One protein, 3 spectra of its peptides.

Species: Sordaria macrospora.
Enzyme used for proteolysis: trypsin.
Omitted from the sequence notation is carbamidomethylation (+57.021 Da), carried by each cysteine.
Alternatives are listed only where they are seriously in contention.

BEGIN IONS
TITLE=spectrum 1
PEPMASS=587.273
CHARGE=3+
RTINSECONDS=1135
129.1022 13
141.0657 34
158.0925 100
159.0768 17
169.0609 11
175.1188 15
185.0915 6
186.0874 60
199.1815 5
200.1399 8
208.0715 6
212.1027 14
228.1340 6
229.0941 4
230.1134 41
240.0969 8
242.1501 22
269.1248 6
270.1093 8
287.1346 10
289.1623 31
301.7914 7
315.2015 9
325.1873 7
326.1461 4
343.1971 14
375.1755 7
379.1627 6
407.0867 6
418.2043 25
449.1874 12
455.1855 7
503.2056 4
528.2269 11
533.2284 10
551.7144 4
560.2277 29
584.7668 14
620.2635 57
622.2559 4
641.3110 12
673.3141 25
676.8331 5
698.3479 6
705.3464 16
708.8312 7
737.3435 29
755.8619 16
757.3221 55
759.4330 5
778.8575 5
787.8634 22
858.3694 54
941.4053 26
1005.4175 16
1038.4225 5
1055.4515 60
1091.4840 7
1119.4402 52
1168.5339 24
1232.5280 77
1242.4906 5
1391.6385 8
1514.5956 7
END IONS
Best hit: NATGALLNM(ox)THSDENR
How sure: 99%
Alternative assignments: n/a
Annotation: 141.0657 (TG-H2O internal); 158.0925 (a2+); 159.0768 (TG internal); 169.0609 (b2-NH3+); 175.1188 (y1+); 186.0874 (b2+); 200.1399 (LN-CO internal); 212.1027 (ATG-H2O internal); 228.1340 (LN internal); 230.1134 (ATG internal); 242.1501 (GAL internal); 269.1248 (b3-H2O+); 270.1093 (b3-NH3+); 287.1346 (b3+); 289.1623 (y2+); 326.1461 (b4-H2O+); 343.1971 (TGAL internal); 379.1627 (y6++); 418.2043 (y3+); 503.2056 (y8++); 528.2269 (y9-CH4SO++); 533.2284 (y4+); 551.7144 (y9-NH3++); 560.2277 (y9++); 620.2635 (y5+); 641.3110 (y11-CH4SO++); 673.3141 (y11++); 676.8331 (y12-CH4SO++); 705.3464 (y13-CH4SO++); 708.8312 (y12++); 737.3435 (y13++); 755.8619 (y14-CH4SO++); 757.3221 (y6+); 778.8575 (y14-H2O++); 787.8634 (y14++); 858.3694 (y7+); 941.4053 (y8-CH4SO+); 1055.4515 (y9-CH4SO+); 1119.4402 (y9+); 1168.5339 (y10-CH4SO+); 1232.5280 (y10+)

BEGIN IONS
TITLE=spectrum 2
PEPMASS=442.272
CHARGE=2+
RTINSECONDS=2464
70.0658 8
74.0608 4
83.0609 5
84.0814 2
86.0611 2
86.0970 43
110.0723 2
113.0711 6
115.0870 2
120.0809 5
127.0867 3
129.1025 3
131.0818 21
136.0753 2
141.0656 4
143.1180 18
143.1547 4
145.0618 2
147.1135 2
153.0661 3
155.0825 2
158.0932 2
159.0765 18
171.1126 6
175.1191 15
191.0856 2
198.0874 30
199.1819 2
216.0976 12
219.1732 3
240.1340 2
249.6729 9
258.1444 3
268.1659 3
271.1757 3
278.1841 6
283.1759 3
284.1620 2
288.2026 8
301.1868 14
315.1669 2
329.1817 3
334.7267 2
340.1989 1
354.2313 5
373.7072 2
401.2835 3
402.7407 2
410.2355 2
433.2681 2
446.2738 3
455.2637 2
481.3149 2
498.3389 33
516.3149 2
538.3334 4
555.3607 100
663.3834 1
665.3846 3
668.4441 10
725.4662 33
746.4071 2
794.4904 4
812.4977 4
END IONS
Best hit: ASGLGPLLR
How sure: 99%
Alternative assignments: n/a
Annotation: 70.0658 (immonium P); 86.0970 (immonium L/I); 127.0867 (GP-CO internal); 131.0818 (a2+); 141.0656 (b2-H2O+); 143.1180 (GL-CO internal); 145.0618 (SG internal); 155.0825 (GP internal); 158.0932 (y1-NH3+); 159.0765 (b2+); 171.1126 (GL internal); 175.1191 (y1+); 198.0874 (b3-H2O+); 216.0976 (b3+); 240.1340 (SGL-H2O internal); 249.6729 (y4++); 258.1444 (SGL internal); 268.1659 (LGP internal); 271.1757 (y2-NH3+); 278.1841 (y5++); 288.2026 (y2+); 301.1868 (a4+); 315.1669 (SGLG internal); 329.1817 (b4+); 334.7267 (y6++); 401.2835 (y3+); 433.2681 (precursor-H2O++); 481.3149 (y4-NH3+); 498.3389 (y4+); 538.3334 (y5-NH3+); 555.3607 (y5+); 668.4441 (y6+); 725.4662 (y7+); 794.4904 (y8-H2O+); 812.4977 (y8+)

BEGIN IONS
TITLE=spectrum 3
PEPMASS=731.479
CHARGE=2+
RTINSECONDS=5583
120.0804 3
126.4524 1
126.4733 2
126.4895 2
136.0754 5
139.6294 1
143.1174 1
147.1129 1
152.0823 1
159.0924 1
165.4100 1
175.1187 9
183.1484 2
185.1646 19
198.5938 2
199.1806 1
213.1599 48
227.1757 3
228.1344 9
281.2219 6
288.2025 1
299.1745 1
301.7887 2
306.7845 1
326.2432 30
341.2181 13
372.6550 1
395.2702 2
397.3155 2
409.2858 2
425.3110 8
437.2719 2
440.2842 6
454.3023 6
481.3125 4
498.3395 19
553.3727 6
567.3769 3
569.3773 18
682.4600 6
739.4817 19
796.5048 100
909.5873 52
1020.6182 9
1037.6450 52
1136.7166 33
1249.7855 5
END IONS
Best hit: VLIVQLGGLAPLIR
How sure: 99%
Alternative assignments: n/a
Annotation: 175.1187 (y1+); 185.1646 (a2+); 199.1806 (LI-CO internal); 213.1599 (b2+); 227.1757 (LI internal); 228.1344 (VQ internal); 288.2025 (y2+); 326.2432 (b3+); 341.2181 (IVQ internal); 397.3155 (a4+); 425.3110 (b4+); 454.3023 (LIVQ internal); 481.3125 (y4-NH3+); 498.3395 (y4+); 553.3727 (b5+); 569.3773 (y5+); 682.4600 (y6+); 739.4817 (y7+); 796.5048 (y8+); 909.5873 (y9+); 1020.6182 (y10-NH3+); 1037.6450 (y10+); 1136.7166 (y11+)

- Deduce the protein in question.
  Vacuolar protein 8 (SMACR_07040, A0A8S8ZXH0).

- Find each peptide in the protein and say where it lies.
  VLIVQLGGLAPLIR (122-135), NATGALLNMTHSDENR (188-203), ASGLGPLLR (293-301).

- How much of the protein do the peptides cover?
  39 of 559 residues (7%).